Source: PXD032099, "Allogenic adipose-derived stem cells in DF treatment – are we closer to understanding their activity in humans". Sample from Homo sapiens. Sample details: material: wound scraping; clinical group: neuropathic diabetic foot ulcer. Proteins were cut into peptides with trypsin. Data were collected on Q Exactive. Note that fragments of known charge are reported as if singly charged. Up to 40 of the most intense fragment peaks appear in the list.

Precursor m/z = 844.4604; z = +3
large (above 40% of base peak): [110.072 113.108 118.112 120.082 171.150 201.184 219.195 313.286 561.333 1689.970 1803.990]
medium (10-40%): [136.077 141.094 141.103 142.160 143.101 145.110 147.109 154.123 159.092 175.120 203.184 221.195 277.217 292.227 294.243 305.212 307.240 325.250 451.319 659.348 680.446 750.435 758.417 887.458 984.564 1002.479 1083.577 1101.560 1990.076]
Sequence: [+144.1021]-SMEIPGLRAGTPYTVTLHGEVR isolated at M+3
Confidence: low, 60%
Lower-ranked matches: none
Neutral mass: 2530.359 Da (M+3 peak)
Peaks accounted for: 110.072 is imm H, 136.077 is imm Y, 145.110 is cleaved tag, 175.120 is y1, 1083.577 is y20^2